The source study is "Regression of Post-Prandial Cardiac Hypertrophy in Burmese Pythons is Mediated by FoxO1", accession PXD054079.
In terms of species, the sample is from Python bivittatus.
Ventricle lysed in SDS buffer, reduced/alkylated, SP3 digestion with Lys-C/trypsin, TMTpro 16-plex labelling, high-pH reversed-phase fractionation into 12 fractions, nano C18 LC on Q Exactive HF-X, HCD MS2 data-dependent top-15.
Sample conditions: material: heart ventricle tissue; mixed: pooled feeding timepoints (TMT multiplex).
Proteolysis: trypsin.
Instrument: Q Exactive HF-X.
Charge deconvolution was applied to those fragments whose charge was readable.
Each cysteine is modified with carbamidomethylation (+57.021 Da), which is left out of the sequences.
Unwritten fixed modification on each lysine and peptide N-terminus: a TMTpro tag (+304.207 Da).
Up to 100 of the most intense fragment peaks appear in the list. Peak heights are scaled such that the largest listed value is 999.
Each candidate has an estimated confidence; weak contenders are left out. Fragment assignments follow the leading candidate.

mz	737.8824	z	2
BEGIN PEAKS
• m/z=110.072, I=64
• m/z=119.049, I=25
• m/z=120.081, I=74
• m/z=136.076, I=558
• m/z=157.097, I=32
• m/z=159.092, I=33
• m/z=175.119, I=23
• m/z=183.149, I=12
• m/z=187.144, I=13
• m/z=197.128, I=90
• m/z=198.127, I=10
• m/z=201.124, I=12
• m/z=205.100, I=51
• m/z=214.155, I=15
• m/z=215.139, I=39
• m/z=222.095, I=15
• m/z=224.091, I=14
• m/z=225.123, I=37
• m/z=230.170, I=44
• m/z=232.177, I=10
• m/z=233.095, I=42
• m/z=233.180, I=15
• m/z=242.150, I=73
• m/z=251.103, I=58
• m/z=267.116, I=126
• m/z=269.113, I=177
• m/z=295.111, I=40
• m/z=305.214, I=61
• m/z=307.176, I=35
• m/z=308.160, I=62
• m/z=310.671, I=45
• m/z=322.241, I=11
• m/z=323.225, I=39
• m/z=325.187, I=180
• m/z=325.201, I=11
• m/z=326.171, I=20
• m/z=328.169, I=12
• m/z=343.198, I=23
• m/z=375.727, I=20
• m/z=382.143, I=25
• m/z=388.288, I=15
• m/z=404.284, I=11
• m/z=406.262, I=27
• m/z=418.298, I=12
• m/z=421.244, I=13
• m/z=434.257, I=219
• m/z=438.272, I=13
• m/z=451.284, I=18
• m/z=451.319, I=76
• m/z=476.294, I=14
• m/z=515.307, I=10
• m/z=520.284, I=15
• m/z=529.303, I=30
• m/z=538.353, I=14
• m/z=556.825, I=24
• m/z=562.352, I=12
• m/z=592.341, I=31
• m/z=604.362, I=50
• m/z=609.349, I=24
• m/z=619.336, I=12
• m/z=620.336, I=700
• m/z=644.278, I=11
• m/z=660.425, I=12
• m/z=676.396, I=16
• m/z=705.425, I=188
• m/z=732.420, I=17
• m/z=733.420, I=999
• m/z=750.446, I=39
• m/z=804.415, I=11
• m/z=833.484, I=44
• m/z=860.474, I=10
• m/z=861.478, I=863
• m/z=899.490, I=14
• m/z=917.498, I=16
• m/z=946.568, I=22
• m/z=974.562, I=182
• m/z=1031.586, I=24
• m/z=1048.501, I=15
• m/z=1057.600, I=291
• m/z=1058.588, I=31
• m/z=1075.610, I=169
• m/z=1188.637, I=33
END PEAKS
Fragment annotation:
136.076 Imm-Y
159.092 Imm-W
187.144 int(LT-CO)
197.128 int(LT-H2O)
205.100 int(TM-CO)
214.155 int(LQ-CO)
215.139 int(LT)
233.095 int(TM)
242.150 int(LQ)
251.103 y2-H2O
267.116 int(MY-CO)
269.113 y2
295.111 int(MY)
305.214 whole tag
325.187 int(QLT-H2O)
343.198 int(QLT)
382.143 y3-H2O
406.262 a1
434.257 b1
592.341 a2
620.336 b2
705.425 a3
733.420 b3
833.484 a4
861.478 b4
946.568 a5
974.562 b5
1057.600 b6-H2O
1058.588 b6-NH3
1075.610 b6
1188.637 b7-H2O
Proposed sequence: EWLQLTMYS
Probability correct: 0.99
Modified residues: only the fixed ones; Precursor mass error: +0.3 ppm; Source protein: Calpain small subunit 1 (CAPNS1, A0A9F2WEU1); Position in protein: 220-228; Neutral mass: 1473.750 Da; Order not fixed by the main ion series: Y8-S9